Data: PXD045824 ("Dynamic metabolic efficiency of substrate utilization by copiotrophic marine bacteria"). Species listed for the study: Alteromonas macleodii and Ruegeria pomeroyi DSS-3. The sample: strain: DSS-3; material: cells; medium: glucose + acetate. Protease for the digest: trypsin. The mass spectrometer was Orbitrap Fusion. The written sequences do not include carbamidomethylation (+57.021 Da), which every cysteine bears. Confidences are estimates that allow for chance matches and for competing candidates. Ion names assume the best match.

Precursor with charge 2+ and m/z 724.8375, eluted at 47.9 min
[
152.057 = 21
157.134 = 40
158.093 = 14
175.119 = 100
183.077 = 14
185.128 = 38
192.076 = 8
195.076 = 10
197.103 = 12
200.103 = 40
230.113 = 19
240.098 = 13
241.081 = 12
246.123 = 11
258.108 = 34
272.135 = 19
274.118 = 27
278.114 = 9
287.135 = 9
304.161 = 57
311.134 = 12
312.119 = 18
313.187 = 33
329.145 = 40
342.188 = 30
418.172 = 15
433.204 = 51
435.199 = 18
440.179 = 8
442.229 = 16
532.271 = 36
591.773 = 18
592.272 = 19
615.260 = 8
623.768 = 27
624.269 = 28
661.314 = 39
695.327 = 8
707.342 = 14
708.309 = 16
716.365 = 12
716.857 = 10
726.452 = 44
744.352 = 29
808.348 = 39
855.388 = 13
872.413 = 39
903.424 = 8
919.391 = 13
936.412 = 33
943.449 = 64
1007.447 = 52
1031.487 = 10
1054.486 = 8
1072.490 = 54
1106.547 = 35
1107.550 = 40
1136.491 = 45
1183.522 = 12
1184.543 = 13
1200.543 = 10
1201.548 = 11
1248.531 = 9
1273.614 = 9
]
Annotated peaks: a2 at 157.134, y1-17 at 158.093, y1 at 175.119, b2 at 185.128, int AQ at 200.103, int QE-28 at 230.113, int QE-18 at 240.098, int QE at 258.108, y2-17 at 287.135, y2 at 304.161, int AQE-18 at 311.134, b3 at 313.187, int AQE at 329.145, y3 at 433.204, b4 at 442.229, y4 at 532.271, y10-18^2 at 623.768, y10-17^2 at 624.269, y5 at 661.314, y6-64 at 744.352, y6 at 808.348, y7-64 at 872.413, y7 at 936.412, y8-64 at 943.449, y8 at 1007.447, y9-64 at 1072.490, y9 at 1136.491, y10-64 at 1200.543, y10-64 iso1 at 1201.548
Proposed peptides:
1. LAQEAQM(ox)EVEER (99%)
Mass error: -0.6 ppm
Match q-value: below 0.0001
Taxon: Ruegeria pomeroyi
Observed mass: 1447.660 Da
Residues whose order the peaks leave open: L1-A2
Probable co-eluting peptide: GAGRPEATYQLER, charge 2, m/z 724.37; its peaks: b4 at 342.188, b10 at 1031.487, y9 at 1106.547, b12 at 1273.614